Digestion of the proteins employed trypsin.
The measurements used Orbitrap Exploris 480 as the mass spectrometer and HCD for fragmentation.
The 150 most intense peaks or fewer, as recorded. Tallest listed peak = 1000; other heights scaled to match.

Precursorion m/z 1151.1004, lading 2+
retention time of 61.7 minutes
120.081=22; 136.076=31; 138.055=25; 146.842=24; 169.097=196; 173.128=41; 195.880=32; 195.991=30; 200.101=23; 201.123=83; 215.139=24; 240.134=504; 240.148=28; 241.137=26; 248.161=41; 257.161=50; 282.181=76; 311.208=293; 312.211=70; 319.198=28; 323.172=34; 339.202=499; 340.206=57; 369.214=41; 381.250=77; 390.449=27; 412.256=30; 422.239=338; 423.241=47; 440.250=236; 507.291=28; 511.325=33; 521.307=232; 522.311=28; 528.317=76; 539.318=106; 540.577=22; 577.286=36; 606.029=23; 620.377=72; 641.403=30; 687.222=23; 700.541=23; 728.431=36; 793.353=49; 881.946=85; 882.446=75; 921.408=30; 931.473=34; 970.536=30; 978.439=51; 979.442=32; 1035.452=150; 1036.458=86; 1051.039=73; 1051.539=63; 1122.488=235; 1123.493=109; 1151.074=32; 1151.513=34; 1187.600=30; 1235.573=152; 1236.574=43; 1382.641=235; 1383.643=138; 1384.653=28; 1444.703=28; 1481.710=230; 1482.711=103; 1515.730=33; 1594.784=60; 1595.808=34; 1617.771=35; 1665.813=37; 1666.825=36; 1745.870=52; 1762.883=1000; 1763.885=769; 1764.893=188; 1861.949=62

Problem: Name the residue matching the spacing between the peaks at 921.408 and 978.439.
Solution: The distance between the peaks is 57.031, which fits the residue mass of glycine (G), 57.021.

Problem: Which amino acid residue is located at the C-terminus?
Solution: Lysine, symbol K.

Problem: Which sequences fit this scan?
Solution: TVPAAVPAIVFLSGGQSEEEATK - very strong

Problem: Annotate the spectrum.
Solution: Imm-F 120.08; internal-PA 169.10; a2 173.13; b2 201.12; internal-PAA 240.13; internal-PAA iso1 241.14; y2 248.16; internal-PAI 282.18; y3 319.20; internal-VPAA 339.20; internal-VPAA iso1 340.21; b4 369.21; internal-VPAI 381.25; a5 412.26; b5-H2O 422.24; b5-H2O iso1 423.24; b5 440.25; internal-PAAVPA 507.29; a6 511.33; b6-H2O 521.31; b6-H2O iso1 522.31; internal-PAIVF 528.32; b6 539.32; y5 577.29; internal-PAIVFL 641.40; y7 793.35; y17++ 881.95; y17++ iso1 882.45; y8 921.41; y18++ 931.47; y9 978.44; y9 iso1 979.44; y10 1035.45; y10 iso1 1036.46; y21++ 1051.04; y21++ iso1 1051.54; y11 1122.49; y11 iso1 1123.49; y12 1235.57; y12 iso1 1236.57; y13 1382.64; y13 iso1 1383.64; y13 iso2 1384.65; y14 1481.71; y14 iso1 1482.71; y15 1594.78; y16 1665.81; y16 iso1 1666.83; y17-NH3 1745.87; y17 1762.88; y17 iso1 1763.89; y17 iso2 1764.89; y18 1861.95

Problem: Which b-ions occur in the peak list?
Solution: b2, b4, b5 and b6.

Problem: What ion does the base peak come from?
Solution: The signal at m/z 1762.883 is annotated y17: the last 17 residues (PAIVFLSGGQSEEEATK), charge 1+.

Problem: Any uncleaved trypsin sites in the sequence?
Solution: Count: 0.

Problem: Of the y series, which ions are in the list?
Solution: y2, y3, y5, y7, y8, y9, y10, y11, y12, y13, y14, y15, y16, y17, y18 and y21.